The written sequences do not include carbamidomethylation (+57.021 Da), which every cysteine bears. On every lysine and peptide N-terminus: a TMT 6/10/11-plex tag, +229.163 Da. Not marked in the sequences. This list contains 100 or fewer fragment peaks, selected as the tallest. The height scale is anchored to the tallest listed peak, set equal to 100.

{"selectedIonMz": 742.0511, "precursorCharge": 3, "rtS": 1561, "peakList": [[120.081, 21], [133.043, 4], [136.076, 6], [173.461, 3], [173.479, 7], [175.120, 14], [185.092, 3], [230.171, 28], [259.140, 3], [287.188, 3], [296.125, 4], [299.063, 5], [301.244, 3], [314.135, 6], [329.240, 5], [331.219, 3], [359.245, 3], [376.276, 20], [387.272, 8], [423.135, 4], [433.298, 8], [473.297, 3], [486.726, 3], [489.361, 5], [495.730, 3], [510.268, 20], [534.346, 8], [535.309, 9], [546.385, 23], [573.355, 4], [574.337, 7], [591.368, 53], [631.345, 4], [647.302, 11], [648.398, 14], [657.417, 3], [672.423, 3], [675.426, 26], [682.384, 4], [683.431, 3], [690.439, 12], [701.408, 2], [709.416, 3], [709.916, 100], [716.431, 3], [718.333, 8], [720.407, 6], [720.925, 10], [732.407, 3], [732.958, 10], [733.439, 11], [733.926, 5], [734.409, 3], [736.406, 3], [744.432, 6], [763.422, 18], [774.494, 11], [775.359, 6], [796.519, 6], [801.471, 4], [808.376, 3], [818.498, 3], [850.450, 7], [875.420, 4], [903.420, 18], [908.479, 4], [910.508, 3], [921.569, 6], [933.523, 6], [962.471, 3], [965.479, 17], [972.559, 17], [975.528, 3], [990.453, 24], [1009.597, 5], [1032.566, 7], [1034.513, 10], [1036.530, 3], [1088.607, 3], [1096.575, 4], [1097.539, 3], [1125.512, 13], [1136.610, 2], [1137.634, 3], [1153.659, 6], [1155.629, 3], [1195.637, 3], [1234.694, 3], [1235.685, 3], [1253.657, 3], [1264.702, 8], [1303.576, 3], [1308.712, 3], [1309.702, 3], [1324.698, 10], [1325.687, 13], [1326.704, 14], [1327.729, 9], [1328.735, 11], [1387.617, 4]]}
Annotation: [(376.276, "y1 +K"), (489.361, "y2 +L"), (546.385, "y3 +G"), (675.426, "y4 +E"), (774.494, "y5 +V"), (921.569, "y6 +F"), (1137.634, "y8 +SE"), (1234.694, "y9 +P"), (962.471, "y16++"), (647.302, "b4"), (718.333, "b5 +A"), (775.359, "b6 +G"), (903.420, "b7 +Q"), (990.453, "b8 +S"), (1303.576, "b11 +PSE"), (359.245, "y1-NH3"), (657.417, "y4-H2O"), (875.420, "a7"), (296.125, "int PSE-H2O"), (314.135, "int PSE"), (120.081, "imm F"), (133.043, "imm C(cam)"), (230.171, "tag ion")]
Suggested sequence: AACDAGQSPSEFVEGLK
Assignment confidence: high, 99%
Other possibilities: none in contention
Modified residues: only the fixed ones
Chemical formula: C90[13C]8H156N22[15N]2O32S
Matched intensity: 28%
Bond coverage: 13 of 16
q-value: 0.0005
Source protein: ATP citrate synthase (CHLRE_02g088600v5, A0A2K3E135)
Protein positions: 461-477
Species: Chlamydomonas reinhardtii
Measured neutral mass: 2223.131 Da
Residues whose order the peaks leave open: A2-D4, S10-E11

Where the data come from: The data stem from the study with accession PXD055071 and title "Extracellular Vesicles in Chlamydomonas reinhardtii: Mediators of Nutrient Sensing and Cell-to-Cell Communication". Derived from Chlamydomonas reinhardtii. Experimental condition: material: extracellular vesicles from culture medium. Proteolytic enzyme: trypsin. Mass spectrometer Orbitrap Fusion, fragmentation HCD.